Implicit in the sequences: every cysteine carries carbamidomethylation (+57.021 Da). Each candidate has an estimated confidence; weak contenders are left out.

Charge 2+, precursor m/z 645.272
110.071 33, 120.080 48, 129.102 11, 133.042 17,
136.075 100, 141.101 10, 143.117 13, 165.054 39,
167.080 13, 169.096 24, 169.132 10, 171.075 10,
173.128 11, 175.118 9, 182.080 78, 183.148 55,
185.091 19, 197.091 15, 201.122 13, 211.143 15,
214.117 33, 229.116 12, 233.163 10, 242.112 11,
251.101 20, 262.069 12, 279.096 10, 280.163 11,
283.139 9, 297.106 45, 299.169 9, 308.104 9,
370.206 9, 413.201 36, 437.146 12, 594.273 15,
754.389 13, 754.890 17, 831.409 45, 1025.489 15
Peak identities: {"182.080": "y1+ +Y", "297.106": "y2+ +D", "594.273": "y5+ +PSL", "279.096": "y2-H2O+", "171.075": "b2-H2O+", "242.112": "b3-H2O+", "413.201": "int. PSLD", "437.146": "int. CFE", "120.080": "imm(F)", "133.042": "imm(C(cam))", "136.075": "imm(Y)"}
Best hit: TSACFEPSLDY
Estimated confidence: 0.80

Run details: The sample: material: liver. Protein cleavage by trypsin. The fragments were produced by HCD.